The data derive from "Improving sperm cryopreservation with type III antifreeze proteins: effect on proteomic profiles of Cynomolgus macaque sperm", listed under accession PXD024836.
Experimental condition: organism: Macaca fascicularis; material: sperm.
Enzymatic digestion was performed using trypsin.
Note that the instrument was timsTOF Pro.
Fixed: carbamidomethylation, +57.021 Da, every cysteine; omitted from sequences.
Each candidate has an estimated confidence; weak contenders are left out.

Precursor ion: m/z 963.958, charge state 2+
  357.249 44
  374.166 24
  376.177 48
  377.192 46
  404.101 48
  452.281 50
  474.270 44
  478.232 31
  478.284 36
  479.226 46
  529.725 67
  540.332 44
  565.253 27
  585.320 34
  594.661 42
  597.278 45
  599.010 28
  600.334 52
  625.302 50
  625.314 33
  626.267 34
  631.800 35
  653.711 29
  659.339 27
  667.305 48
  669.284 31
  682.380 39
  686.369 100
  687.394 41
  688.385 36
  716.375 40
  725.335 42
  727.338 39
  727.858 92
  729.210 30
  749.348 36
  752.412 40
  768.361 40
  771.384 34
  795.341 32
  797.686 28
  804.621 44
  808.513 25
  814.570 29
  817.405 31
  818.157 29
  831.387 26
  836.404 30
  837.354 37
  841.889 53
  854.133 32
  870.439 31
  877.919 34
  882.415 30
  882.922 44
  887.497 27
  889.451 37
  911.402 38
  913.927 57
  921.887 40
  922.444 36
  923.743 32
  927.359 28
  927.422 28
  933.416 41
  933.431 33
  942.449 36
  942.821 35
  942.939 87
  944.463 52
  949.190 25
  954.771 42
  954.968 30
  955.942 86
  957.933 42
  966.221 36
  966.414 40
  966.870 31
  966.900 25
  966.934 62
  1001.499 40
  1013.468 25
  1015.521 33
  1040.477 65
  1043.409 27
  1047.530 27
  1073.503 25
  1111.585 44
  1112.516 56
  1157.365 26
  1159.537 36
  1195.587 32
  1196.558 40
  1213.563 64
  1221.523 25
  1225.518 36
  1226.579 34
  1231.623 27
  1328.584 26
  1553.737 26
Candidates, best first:
* MLEILDTAGTEQFTAMR 0.60
What each peak is: 374.166 b3 | 377.192 y3 | 478.232 y4 | 600.334 b5 | 625.314 y5 | 768.361 y14-H2O^2 | 841.889 y15^2 | 882.415 y7 | 889.451 y16-H2O^2 | 944.463 b9 | 954.968 prec-H2O^2 | 966.414 y8-NH3 | 1040.477 y9 | 1553.737 y14